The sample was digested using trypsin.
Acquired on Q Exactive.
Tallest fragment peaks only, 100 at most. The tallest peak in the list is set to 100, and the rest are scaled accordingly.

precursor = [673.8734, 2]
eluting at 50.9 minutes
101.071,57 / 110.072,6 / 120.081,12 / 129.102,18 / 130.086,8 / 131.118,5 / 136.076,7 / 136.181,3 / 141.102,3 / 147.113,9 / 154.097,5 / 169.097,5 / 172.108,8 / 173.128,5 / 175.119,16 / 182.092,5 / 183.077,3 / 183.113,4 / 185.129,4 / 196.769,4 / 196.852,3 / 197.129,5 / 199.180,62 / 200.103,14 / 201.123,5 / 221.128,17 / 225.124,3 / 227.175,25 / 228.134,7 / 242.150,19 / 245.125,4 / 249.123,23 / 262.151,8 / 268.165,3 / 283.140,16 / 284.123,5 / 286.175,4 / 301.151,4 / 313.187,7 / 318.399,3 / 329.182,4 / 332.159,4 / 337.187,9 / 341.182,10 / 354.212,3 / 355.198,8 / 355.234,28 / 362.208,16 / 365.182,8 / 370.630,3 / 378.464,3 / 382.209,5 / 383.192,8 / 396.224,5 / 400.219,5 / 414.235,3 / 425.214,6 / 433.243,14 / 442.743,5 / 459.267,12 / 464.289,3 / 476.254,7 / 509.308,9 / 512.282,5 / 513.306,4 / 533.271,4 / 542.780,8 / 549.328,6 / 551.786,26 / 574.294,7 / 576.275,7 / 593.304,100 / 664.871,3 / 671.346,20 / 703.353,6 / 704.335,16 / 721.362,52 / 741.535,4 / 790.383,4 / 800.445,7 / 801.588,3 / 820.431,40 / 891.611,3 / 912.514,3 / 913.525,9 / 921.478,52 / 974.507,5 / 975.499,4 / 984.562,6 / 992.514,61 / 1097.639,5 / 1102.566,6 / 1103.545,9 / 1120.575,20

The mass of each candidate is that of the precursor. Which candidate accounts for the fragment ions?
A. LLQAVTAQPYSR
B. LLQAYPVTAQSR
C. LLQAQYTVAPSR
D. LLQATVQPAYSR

Choose D, LLQATVQPAYSR.

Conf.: 0.99
Fragment annotation: y1 (175.119) | y2 (262.151) | y3 (425.214) | y5 (593.304) | y6 (721.362) | y7 (820.431) | y8 (921.478) | y9 (992.514) | y10 (1120.575) | b2 (227.175) | b3 (355.234) | y2-NH3 (245.125) | y5-NH3 (576.275) | y6-H2O (703.353) | y6-NH3 (704.335) | y9-H2O (974.507) | y10-H2O (1102.566) | y10-NH3 (1103.545) | y10-H2O++ (551.786) | b5-H2O (509.308) | a2 (199.180) | prec-H2O++ (664.871) | int. PA-CO (141.102) | int. PA (169.097) | int. QA-CO (172.108) | int. TV-CO (173.128) | int. TV-H2O (183.113) | int. QA (200.103) | int. TV (201.123) | int. VQ (228.134) | int. LQ (242.150) | int. QAT-H2O (283.140) | int. QAT (301.151) | int. LQA (313.187) | int. TVQ (329.182) | int. PAY (332.159) | int. VQPA (396.224) | int. QATV (400.219) | int. LQAT (414.235) | imm(Q) (101.071) | imm(Y) (136.076)